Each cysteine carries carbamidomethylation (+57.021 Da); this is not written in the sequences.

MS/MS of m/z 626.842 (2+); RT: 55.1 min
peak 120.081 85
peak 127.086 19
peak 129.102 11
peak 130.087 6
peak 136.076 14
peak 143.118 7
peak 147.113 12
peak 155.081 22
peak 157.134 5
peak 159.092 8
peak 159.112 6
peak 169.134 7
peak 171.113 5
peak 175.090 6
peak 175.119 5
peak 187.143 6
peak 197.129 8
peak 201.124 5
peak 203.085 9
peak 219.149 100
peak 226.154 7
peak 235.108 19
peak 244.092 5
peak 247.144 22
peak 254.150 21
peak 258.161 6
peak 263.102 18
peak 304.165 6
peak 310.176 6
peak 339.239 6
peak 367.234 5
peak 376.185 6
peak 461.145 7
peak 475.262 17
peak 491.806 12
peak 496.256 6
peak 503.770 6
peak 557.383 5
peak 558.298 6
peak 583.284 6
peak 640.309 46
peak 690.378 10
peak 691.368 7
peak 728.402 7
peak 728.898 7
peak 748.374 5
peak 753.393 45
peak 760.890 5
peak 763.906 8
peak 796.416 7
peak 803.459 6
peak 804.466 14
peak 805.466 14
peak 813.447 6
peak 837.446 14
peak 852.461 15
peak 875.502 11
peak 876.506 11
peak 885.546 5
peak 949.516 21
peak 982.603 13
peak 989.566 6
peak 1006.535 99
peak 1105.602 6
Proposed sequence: FVGPVIGSWYK, confident
PTMs: none; Theoretical neutral mass: 1251.6652 Da; Explained intensity: 68%; Cleavages seen: 10 of 10; Residues whose order the peaks leave open: none
Marked peaks:
imm F 120.081
internal GP-CO 127.086
y1-H2O+ 129.102
y1-NH3+ 130.087
imm Y 136.076
internal IG-CO 143.118
y1+ 147.113
internal GP 155.081
imm W 159.092
internal PV-CO 169.134
internal IG 171.113
internal PV 197.129
a2+ 219.149
b2+ 247.144
internal VGP 254.150
b3+ 304.165
y2+ 310.176
internal GPVI 367.234
y8++ 475.262
y3+ 496.256
y9++ 503.770
y4+ 583.284
y5+ 640.309
y6+ 753.393
y7+ 852.461
y8+ 949.516
y9+ 1006.535
y10+ 1105.602

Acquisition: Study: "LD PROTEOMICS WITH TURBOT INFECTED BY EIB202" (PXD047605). Derived from Scophthalmus maximus. Liver homogenised in sucrose buffer, lipid droplets purified by ultracentrifugation and washing, proteins extracted; 4D label-free LC-MS/MS on Q Exactive HF. Conditions of this sample: material: liver lipid droplets; time: 48 hours post-injection; treatment: PBS injection (control). The protease used was trypsin. Fragment spectra were generated by HCD and measured on Q Exactive HF.